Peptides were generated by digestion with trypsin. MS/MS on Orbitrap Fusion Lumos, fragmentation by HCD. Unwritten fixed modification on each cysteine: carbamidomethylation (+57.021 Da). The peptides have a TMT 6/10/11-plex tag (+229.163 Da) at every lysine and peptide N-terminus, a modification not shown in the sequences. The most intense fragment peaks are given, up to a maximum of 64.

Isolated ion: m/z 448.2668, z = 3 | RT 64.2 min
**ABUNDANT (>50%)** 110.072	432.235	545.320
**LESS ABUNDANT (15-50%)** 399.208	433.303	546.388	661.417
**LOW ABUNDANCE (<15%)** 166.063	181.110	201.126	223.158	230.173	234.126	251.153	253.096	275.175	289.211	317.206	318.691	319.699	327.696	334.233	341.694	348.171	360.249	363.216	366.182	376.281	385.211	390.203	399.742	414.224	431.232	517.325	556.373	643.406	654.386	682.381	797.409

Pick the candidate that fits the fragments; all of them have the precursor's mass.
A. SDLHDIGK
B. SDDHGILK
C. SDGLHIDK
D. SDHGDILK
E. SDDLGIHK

A, which is SDLHDIGK.

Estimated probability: 0.99
Assigned peaks: y1 at 376.281, y2 at 433.303, y3 at 546.388, y4 at 661.417, y5(2+) at 399.742, b1 at 317.206, b2 at 432.235, b3 at 545.320, b4 at 682.381, b4(2+) at 341.694, b5 at 797.409, b5(2+) at 399.208, y4-H2O at 643.406, b2-H2O at 414.224, b5-H2O(2+) at 390.203, a1 at 289.211, a3 at 517.325, a4 at 654.386, int. LH-CO at 223.158, int. LH at 251.153, int. HD at 253.096, int. DLH at 366.182, H immonium at 110.072, intact tag at 230.173